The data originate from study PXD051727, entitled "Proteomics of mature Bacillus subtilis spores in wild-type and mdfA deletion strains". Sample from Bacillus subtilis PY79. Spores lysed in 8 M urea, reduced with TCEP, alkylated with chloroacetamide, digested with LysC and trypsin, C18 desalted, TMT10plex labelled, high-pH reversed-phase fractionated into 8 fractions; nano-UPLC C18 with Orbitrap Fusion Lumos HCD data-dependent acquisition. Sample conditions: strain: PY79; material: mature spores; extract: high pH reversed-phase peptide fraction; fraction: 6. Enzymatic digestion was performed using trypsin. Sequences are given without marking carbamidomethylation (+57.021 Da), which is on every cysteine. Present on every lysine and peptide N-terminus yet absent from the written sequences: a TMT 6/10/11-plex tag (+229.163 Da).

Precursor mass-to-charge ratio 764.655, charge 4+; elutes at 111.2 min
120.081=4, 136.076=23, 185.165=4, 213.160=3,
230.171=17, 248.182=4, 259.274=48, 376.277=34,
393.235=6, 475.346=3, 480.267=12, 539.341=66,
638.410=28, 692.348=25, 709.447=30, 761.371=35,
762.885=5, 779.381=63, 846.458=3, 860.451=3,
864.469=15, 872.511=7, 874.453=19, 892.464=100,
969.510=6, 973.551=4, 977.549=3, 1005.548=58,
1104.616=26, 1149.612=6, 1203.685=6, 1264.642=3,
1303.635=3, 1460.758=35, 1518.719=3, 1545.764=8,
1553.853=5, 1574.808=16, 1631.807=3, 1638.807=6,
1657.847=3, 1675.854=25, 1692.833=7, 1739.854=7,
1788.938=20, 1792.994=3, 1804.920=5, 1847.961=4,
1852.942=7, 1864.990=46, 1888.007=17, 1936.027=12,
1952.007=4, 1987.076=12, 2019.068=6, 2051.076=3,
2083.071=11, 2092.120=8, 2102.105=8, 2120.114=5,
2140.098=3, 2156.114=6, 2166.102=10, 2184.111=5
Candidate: YSPDSIIVVLTNPVDAM(ox)TYAVYK with a sodium ion in place of a proton (+21.982 Da) (unlocalised)
Est. probability: 0.90
Measured neutral mass: 3054.591 Da
Annotation: [(376.277, "y1"), (539.341, "y2"), (638.410, "y3"), (709.447, "y4"), (872.511, "y5"), (973.551, "y6"), (762.885, "y11^2+"), (1638.807, "y12"), (1739.854, "y13"), (1852.942, "y14"), (1952.007, "y15"), (2051.076, "y16"), (393.235, "b1"), (480.267, "b2"), (692.348, "b4"), (779.381, "b5"), (892.464, "b6"), (1005.548, "b7"), (1104.616, "b8"), (1203.685, "b9"), (1864.990, "b15"), (1936.027, "b16"), (2083.071, "b17"), (2184.111, "b18"), (1264.642, "y9-64"), (1460.758, "y11-64"), (1574.808, "y12-64"), (1675.854, "y13-64"), (1788.938, "y14-64"), (1888.007, "y15-64"), (1987.076, "y16-64"), (761.371, "b5-18"), (874.453, "b6-18"), (1847.961, "b15-17"), (2019.068, "b17-64"), (2120.114, "b18-64"), (2166.102, "b18-18"), (864.469, "a6"), (977.549, "a7"), (2156.114, "a18"), (185.165, "internal IV-28"), (213.160, "internal IV"), (136.076, "Imm-Y"), (230.171, "intact tag")]